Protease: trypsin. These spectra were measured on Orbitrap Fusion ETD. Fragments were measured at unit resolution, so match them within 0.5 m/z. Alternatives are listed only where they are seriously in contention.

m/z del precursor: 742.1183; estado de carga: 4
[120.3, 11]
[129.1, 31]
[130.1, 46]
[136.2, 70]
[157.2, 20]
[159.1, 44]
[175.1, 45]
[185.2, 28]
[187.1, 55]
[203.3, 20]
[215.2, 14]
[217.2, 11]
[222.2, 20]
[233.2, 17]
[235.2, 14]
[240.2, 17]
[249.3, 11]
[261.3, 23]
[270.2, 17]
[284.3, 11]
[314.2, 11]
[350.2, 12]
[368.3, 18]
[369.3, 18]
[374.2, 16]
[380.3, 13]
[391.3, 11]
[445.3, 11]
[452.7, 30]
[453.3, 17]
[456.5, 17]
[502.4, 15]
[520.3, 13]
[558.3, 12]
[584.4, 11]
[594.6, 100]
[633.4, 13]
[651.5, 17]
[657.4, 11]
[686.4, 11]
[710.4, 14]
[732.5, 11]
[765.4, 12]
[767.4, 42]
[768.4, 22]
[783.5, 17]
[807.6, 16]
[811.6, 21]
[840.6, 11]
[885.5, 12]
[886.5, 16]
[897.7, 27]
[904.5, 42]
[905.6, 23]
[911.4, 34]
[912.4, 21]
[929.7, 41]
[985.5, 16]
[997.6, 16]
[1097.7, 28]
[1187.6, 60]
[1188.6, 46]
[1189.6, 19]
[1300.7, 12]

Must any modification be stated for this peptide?
Yes, the peptide has carbamidomethylation on C9.

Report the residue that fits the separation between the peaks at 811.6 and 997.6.
Observed difference: 186.0. Matching residue: tryptophan (W). Residue mass: 186.1.

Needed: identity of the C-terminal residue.
R = arginine.

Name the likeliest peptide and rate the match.
TTEIRPIWC(cam)ETDYLPSVHGSSLFTR
Probability correct: 99%

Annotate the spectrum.
136.2 is immonium Y, 157.2 is y1-H2O, 159.1 is immonium W, 175.1 is y1, 185.2 is b2-H2O, 314.2 is b3-H2O, 445.3 is b4, 502.4 is y9++, 584.4 is b5-NH3, 594.6 is y11++, 710.4 is y6, 732.5 is y13++, 767.4 is y7, 768.4 is y7 M+1, 811.6 is b7, 840.6 is y15++, 886.5 is y8-H2O, 897.7 is b23+++, 904.5 is y8, 905.6 is y8 M+1, 929.7 is b15-H2O++, 997.6 is b8, 1187.6 is y11, 1188.6 is y11 M+1, 1300.7 is y12